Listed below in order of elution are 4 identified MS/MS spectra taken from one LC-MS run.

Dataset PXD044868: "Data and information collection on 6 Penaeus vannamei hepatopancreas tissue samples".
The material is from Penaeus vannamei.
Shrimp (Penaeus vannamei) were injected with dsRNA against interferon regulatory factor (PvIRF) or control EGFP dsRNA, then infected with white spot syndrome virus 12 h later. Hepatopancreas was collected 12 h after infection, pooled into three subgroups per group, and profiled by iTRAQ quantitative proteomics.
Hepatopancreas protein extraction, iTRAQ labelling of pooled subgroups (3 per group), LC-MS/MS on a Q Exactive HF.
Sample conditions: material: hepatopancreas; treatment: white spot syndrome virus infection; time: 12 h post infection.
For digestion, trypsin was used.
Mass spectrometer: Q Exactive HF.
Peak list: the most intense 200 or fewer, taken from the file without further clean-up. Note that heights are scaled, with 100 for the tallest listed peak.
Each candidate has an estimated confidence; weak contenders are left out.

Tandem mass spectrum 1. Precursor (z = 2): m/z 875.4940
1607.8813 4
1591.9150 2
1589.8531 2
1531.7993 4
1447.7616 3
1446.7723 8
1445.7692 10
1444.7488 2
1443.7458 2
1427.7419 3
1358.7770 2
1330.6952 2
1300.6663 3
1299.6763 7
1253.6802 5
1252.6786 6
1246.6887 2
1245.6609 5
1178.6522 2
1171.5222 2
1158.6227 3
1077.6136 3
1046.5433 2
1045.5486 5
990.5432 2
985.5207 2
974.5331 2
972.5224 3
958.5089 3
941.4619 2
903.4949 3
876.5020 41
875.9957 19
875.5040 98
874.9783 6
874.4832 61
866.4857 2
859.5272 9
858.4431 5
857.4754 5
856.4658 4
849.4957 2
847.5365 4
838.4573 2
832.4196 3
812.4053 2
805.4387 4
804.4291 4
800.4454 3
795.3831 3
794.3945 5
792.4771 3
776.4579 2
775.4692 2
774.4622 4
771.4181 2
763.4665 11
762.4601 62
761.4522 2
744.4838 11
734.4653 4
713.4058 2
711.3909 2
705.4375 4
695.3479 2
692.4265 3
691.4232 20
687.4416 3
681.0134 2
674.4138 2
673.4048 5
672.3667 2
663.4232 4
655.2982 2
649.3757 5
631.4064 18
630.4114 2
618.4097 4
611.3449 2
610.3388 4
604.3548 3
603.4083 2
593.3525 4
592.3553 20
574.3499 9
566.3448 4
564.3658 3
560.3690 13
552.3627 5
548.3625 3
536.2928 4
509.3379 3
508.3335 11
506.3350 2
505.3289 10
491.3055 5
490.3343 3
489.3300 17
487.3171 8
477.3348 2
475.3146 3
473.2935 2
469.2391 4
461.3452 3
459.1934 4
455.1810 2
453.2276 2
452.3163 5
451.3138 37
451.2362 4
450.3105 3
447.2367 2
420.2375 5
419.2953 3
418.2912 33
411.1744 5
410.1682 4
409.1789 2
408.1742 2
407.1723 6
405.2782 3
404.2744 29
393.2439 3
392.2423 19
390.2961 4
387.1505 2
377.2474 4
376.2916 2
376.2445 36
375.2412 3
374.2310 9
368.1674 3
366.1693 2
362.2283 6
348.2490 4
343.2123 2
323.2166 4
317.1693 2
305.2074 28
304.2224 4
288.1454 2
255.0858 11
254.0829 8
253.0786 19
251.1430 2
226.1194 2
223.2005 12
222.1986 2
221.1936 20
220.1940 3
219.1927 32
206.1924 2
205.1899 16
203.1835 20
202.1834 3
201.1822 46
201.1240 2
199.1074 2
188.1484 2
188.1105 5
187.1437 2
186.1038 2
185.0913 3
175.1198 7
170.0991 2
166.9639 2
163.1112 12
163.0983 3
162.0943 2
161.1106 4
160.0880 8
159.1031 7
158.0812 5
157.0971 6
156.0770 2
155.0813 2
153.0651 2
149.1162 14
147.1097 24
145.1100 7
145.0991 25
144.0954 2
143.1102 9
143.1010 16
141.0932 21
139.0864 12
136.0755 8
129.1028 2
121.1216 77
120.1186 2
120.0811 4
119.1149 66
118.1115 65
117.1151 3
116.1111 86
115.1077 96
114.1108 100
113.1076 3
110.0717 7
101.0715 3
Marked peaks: tag reporter = 113.1076; tag reporter = 114.1108; tag reporter = 115.1077; tag reporter = 116.1111; tag reporter = 117.1151; tag reporter = 118.1115; tag reporter = 119.1149; tag reporter = 120.1186; tag reporter = 121.1216; b1 = 392.2423; b1 iso1 = 393.2439; y1 = 451.3138; y1 iso1 = 452.3163; a2 = 477.3348; b2-18 = 487.3171; b2 = 505.3289; b2 iso1 = 506.3350; a3 = 564.3658; y2 = 566.3448; b3-18 = 574.3499; b3 = 592.3553; b4-18 = 687.4416; b4 = 705.4375; y3 = 713.4058; b5-18 = 774.4622; b5-18 iso1 = 775.4692; b5 = 792.4771; y4 = 800.4454; b6 = 849.4957; precursor-18^2 = 866.4857; y6 = 958.5089; y7 = 1045.5486; y7 iso1 = 1046.5433; y8 = 1158.6227; y9 = 1245.6609; b10 = 1299.6763
Proposed peptide: [iTRAQ8plex]-SISLSGTSFDK[iTRAQ8plex]
Confidence in the match: firm, 99%
Molecular formula: C63[13C]14H128N18[15N]2O25
Intensity explained: 34%
Cleavages seen: 10 of 10
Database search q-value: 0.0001
Residues the ladder does not order: none

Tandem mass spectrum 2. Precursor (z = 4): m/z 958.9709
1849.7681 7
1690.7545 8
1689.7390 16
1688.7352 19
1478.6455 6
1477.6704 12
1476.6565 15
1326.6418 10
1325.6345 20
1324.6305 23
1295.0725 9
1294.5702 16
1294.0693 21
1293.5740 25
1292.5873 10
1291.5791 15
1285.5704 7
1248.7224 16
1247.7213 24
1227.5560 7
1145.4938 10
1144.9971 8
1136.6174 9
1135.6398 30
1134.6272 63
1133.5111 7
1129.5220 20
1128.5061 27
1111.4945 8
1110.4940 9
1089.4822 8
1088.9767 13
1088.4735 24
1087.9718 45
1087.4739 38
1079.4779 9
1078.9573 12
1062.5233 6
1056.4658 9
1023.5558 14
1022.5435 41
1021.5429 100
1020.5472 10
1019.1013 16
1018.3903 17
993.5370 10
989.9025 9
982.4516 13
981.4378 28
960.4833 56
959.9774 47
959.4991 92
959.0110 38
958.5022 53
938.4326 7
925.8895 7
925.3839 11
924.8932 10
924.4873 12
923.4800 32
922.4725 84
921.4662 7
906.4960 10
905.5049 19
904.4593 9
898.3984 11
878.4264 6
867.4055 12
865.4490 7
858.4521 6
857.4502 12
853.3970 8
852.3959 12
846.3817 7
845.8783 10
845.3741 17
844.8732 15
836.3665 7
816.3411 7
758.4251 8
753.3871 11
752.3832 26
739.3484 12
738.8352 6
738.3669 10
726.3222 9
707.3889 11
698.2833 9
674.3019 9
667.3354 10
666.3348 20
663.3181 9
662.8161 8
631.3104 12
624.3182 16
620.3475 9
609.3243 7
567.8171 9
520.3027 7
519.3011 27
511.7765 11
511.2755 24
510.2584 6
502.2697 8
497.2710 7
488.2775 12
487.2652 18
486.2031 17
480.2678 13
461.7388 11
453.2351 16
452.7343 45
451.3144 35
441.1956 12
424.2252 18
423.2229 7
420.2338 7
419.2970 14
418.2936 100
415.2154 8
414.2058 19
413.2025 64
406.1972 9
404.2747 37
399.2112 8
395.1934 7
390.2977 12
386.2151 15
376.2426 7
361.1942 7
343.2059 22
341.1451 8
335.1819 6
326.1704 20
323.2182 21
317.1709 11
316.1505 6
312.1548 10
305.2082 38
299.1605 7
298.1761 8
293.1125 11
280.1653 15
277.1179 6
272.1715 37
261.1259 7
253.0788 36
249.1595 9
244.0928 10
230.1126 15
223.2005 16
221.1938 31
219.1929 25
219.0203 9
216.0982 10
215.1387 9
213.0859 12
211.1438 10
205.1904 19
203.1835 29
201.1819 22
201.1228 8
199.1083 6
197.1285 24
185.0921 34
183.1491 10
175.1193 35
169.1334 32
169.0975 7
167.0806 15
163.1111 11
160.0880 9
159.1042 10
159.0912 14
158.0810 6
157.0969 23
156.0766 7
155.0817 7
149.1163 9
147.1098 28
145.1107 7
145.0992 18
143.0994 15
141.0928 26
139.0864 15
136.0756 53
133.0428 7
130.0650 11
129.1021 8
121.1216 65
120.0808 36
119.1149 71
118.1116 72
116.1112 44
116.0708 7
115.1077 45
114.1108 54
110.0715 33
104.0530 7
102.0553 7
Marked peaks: immonium E = 102.0553; immonium H = 110.0715; tag reporter = 114.1108; tag reporter = 115.1077; tag reporter = 116.1112; tag reporter = 118.1116; tag reporter = 119.1149; tag reporter = 121.1216; immonium C(cam) = 133.0428; immonium Y = 136.0756; y1 = 175.1193; internal GTG = 216.0982; y2 = 272.1715; internal LPS-18 = 280.1653; internal LPS = 298.1761; internal DPV = 312.1548; internal SID = 316.1505; internal IDP = 326.1704; y3 = 386.2151; b1 = 404.2747; internal PSID = 413.2025; internal PSID iso1 = 414.2058; internal DPVE = 441.1956; internal PVEC[Carbamidomethyl] = 486.2031; y4 = 487.2652; internal PSIDP = 510.2584; b2 = 519.3011; b2 iso1 = 520.3027; internal PSIDPV = 609.3243; b3 = 620.3475; y5 = 624.3182; internal PVEC[Carbamidomethyl]PD = 698.2833; b4 = 707.3889; y12^2 = 738.8352; y6 = 752.3832; y6 iso1 = 753.3871; y14-17^2 = 836.3665; y14^2 = 844.8732; y14^2 iso1 = 845.3741; y14^2 iso2 = 845.8783; y14^2 iso3 = 846.3817; b6 = 865.4490; y7 = 867.4055; b7-18 = 904.4593; b7 = 922.4725; b7 iso1 = 923.4800; b7 iso2 = 924.4873; y15^2 = 924.8932; y8 = 981.4378; b8 = 1021.5429; b8 iso1 = 1022.5435; b8 iso2 = 1023.5558; y18-17^2 = 1078.9573; y18^2 = 1087.4739; y18^2 iso1 = 1087.9718; y18^2 iso2 = 1088.4735; y18^2 iso3 = 1088.9767; y9-18 = 1110.4940; y9-18 iso1 = 1111.4945; y9 = 1128.5061; b9 = 1134.6272; b9 iso1 = 1135.6398; y19^2 = 1144.9971; y19^2 iso1 = 1145.4938; b10 = 1247.7213; b10 iso1 = 1248.7224; y10 = 1291.5791; y10 iso1 = 1292.5873; y22^2 = 1293.5740; y22^2 iso1 = 1294.0693; y22^2 iso2 = 1294.5702; y22^2 iso3 = 1295.0725; y12 = 1476.6565; y12 iso1 = 1477.6704; y14 = 1688.7352; y14 iso1 = 1689.7390; y14 iso2 = 1690.7545
Proposed peptide: [iTRAQ8plex]-VDTSGTGVLLPSIDPVEC[Carbamidomethyl]PDGQYFNDQHTNPR
Confidence in the match: firm, 99%
Molecular formula: C158[13C]7H254N45[15N]O57S
Intensity explained: 48%
Cleavages seen: 24 of 31
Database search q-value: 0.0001
Residues the ladder does not order: G5-T6, P11-I13, P15-E17, P19-D20, G21-Q22

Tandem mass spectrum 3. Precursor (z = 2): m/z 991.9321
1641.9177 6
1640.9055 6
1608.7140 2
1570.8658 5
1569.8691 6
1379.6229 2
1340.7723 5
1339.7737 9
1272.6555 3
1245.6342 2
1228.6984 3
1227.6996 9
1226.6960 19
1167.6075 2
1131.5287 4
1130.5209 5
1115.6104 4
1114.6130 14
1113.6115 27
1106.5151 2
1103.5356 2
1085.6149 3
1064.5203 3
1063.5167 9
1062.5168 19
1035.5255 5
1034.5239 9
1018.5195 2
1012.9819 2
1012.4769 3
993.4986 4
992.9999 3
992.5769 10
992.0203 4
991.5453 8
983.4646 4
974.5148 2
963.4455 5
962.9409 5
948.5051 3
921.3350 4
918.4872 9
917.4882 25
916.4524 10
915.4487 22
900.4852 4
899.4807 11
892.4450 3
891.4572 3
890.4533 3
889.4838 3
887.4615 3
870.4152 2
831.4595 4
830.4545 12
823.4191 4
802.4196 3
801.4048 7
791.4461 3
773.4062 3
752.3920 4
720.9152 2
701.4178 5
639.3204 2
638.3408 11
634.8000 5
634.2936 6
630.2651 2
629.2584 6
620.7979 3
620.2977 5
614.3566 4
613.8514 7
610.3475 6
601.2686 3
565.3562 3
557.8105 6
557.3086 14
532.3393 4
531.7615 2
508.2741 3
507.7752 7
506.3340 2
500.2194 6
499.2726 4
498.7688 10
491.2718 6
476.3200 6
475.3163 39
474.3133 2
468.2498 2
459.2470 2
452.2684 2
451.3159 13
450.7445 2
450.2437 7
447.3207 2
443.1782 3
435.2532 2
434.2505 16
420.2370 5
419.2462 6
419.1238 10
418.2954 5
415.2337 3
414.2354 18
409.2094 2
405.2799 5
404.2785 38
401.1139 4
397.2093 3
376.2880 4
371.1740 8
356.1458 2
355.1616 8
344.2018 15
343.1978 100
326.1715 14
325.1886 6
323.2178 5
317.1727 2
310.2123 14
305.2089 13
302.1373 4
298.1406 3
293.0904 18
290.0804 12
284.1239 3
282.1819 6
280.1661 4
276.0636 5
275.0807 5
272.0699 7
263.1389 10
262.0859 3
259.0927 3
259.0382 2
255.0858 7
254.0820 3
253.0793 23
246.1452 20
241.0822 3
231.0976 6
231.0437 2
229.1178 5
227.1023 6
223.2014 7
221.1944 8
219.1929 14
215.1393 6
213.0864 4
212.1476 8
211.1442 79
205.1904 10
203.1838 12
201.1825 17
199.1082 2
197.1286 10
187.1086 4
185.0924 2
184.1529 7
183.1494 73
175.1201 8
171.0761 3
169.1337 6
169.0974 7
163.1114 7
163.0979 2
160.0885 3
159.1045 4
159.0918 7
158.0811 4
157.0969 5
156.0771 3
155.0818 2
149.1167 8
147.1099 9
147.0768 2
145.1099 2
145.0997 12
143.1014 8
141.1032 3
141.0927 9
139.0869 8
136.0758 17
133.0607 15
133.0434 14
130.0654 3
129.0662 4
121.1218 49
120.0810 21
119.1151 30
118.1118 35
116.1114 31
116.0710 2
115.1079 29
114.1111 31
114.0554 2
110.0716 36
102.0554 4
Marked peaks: immonium E = 102.0554; tag reporter = 114.1111; tag reporter = 115.1079; tag reporter = 116.1114; tag reporter = 118.1118; tag reporter = 119.1151; tag reporter = 121.1218; immonium C(cam) = 133.0434; y1 = 133.0607; immonium Y = 136.0758; y2-18 = 275.0807; y2-17 = 276.0636; y2 = 293.0904; intact tag = 305.2089; b1 = 434.2505; b1 iso1 = 435.2532; b2 = 491.2718; a3 = 610.3475; b3 = 638.3408; a4 = 773.4062; b4 = 801.4048; b5 = 915.4487; b5 iso1 = 916.4524; y7 = 921.3350; a6 = 1034.5239; a6 iso1 = 1035.5255; b6 = 1062.5168; b6 iso1 = 1063.5167; b6 iso2 = 1064.5203; b8 = 1272.6555
Proposed peptide: [iTRAQ8plex]-EGFYNFPLC[Carbamidomethyl]EEC[Carbamidomethyl]N
Confidence in the match: good, 85%
Molecular formula: C80[13C]7H123N20[15N]O28S2
Intensity explained: 24%
Cleavages seen: 9 of 12
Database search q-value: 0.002
Residues the ladder does not order: P7-L8, C9-E11

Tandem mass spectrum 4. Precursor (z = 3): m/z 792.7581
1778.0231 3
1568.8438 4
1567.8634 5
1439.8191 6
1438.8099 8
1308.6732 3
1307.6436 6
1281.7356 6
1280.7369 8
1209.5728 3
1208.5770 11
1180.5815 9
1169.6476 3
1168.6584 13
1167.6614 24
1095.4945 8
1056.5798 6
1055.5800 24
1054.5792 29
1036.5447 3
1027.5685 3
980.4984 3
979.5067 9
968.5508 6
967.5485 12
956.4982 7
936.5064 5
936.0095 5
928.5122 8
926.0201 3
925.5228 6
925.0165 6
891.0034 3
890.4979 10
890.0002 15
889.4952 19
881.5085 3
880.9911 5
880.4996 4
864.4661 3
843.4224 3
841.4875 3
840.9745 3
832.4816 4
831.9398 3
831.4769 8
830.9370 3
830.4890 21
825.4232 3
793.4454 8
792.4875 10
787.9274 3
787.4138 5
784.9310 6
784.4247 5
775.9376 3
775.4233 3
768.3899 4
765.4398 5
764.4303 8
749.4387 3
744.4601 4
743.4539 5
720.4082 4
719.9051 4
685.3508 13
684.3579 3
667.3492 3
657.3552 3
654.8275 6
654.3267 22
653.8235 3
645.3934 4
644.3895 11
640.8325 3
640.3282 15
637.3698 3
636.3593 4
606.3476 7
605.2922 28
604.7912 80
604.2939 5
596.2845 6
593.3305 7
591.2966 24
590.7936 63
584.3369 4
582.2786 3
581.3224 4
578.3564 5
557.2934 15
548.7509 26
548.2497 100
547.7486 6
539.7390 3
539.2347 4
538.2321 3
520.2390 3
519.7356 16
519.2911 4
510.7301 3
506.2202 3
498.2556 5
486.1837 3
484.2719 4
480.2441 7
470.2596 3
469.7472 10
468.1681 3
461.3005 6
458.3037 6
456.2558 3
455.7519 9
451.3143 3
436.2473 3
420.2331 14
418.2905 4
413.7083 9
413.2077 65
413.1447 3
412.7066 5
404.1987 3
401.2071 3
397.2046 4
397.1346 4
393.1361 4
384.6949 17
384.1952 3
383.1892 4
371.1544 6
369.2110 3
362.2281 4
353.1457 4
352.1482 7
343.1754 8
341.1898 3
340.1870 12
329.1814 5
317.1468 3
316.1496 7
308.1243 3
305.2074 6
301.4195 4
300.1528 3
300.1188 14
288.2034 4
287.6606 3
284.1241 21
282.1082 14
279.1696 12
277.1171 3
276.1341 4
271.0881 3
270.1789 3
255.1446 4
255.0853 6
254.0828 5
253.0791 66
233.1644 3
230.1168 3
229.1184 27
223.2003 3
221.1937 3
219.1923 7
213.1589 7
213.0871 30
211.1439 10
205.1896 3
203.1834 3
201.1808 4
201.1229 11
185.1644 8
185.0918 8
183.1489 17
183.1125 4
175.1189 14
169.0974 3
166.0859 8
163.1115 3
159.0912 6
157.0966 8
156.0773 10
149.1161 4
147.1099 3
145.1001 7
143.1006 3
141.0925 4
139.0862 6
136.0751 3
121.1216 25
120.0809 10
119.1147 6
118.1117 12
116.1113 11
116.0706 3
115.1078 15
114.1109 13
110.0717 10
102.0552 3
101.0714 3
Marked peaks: immonium E = 102.0552; immonium H = 110.0717; tag reporter = 114.1109; tag reporter = 115.1078; tag reporter = 116.1113; tag reporter = 118.1117; tag reporter = 119.1147; tag reporter = 121.1216; immonium W = 159.0912; y1 = 175.1189; a2 = 201.1229; b2 = 229.1184; internal DSP-18 = 282.1082; internal PDA = 284.1241; y2 = 288.2034; internal DSP = 300.1188; internal LEG = 300.1528; b3 = 316.1496; internal PLE = 340.1870; internal PLE iso1 = 341.1898; internal VWG = 343.1754; internal SPDA = 371.1544; internal DAPL = 397.2046; b4 = 413.2077; y4 = 458.3037; y8^2 = 484.2719; internal PLEGT = 498.2556; y10^2 = 584.3369; y5 = 644.3895; y5 iso1 = 645.3934; y13^2 = 719.9051; y13^2 iso1 = 720.4082; y6 = 743.4539; y6 iso1 = 744.4601; y14-18^2 = 775.4233; y14^2 = 784.4247; y14^2 iso1 = 784.9310; y7 = 830.4890; y15^2 = 840.9745; y16-18^2 = 880.4996; y16^2 = 889.4952; y16^2 iso1 = 890.0002; y16^2 iso2 = 890.4979; y16^2 iso3 = 891.0034; y17^2 = 925.0165; y17^2 iso1 = 925.5228; y17^2 iso2 = 926.0201; y8 = 967.5485; y8 iso1 = 968.5508; y9 = 1054.5792; y9 iso1 = 1055.5800; y9 iso2 = 1056.5798; y10 = 1167.6614; y10 iso1 = 1168.6584; y11 = 1280.7369; y11 iso1 = 1281.7356; y13 = 1438.8099; y13 iso1 = 1439.8191; y14 = 1567.8634; y16 = 1778.0231
Proposed peptide: IDSPDAPLEGTIISHSVWGILR
Confidence in the match: firm, 99%
Molecular formula: C107H170N28O33
Intensity explained: 35%
Cleavages seen: 18 of 21
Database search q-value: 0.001
Residues the ladder does not order: I1-D2, G10-T11, G19-I20